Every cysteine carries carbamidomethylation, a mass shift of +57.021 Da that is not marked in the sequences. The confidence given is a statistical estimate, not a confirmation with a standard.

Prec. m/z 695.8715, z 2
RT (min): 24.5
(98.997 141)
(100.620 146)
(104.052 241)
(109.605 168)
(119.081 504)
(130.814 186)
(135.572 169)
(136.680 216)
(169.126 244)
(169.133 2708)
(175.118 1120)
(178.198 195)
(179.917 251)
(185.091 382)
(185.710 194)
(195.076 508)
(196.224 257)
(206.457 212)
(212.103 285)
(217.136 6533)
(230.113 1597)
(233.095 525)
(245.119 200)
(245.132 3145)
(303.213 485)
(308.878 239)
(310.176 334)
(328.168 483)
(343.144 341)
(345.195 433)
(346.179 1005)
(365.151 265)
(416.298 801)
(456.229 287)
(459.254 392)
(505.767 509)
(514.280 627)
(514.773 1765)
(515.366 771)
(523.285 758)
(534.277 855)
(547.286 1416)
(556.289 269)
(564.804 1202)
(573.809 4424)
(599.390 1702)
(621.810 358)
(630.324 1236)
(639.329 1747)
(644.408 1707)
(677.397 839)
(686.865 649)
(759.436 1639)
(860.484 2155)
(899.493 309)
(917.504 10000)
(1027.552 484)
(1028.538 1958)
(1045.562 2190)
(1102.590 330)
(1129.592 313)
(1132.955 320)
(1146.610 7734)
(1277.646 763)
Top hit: IMTQGTDEVIKR
Confidence: firm
Modifications: none
Formula: C58H103N17O20S
Bonds covered: 11 of 11
Observed mass: 1389.728 Da
Order not shown by the fragments: none
Assigned peaks: imm(M) (104.052), y(1) (175.118), internal TQ-H2O (212.103), a(2) (217.136), internal TQ (230.113), internal MT (233.095), b(2) (245.132), y(2) (303.213), b(3)-H2O (328.168), b(3) (346.179), y(3) (416.298), b(4)-H2O (456.229), y(8)(2+) (459.254), y(9)-H2O(2+) (514.280), y(9)-NH3(2+) (514.773), y(4) (515.366), y(9)(2+) (523.285), y(10)-H2O(2+) (564.804), y(10)(2+) (573.809), y(11)-H2O(2+) (630.324), y(11)(2+) (639.329), y(5) (644.408), p-H2O(2+) (686.865), y(6) (759.436), y(7) (860.484), y(8)-H2O (899.493), y(8) (917.504), y(9)-H2O (1027.552), y(9)-NH3 (1028.538), y(9) (1045.562), y(10)-NH3 (1129.592), y(10) (1146.610), y(11) (1277.646)

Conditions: Species sampled: Prevotella intermedia ATCC 25611 = DSM 20706. The proteins underwent trypsin digestion. Instrument: Orbitrap Fusion Lumos.